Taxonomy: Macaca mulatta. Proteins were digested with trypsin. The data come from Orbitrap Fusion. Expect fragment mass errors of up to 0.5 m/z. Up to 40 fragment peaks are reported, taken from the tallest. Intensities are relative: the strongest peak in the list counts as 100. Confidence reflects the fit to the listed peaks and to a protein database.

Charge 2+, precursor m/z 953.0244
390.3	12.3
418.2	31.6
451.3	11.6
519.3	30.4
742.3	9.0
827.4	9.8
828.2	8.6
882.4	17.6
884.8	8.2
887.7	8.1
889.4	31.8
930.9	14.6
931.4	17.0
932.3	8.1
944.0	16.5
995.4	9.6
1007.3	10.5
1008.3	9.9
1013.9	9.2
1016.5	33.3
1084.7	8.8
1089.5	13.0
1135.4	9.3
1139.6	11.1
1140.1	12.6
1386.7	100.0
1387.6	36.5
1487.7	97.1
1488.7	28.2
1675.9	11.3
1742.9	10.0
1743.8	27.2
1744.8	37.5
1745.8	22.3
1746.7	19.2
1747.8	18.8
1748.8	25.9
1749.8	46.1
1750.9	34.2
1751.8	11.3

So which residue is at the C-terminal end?
Arginine, written R.

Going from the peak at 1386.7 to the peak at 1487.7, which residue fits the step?
The residue matching the gap of 101.0 is threonine (T), residue mass 101.0.

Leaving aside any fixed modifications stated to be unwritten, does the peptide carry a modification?
Yes, it bears a TMTpro tag on the N-terminus.

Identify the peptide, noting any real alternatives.
(tmtpro)-ITPSLAEFGFSLYR
Match confidence: 99%

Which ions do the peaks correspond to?
390.3  a1
418.2  b1
451.3  y3
519.3  b2
742.3  y6
887.7  b6
889.4  y7
944.0  precursor-H2O 2+
1016.5  b7
1089.5  y9
1386.7  y12
1387.6  y12 M+1
1487.7  y13
1488.7  y13 M+1

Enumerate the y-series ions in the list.
y3, y6, y7, y9, y12 and y13.

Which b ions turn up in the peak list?
b1, b2, b6 and b7.

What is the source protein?
Alpha-1-antitrypsin (SERPINA1, F6U0C8), residues 90 to 103 (shared; other genes: 1).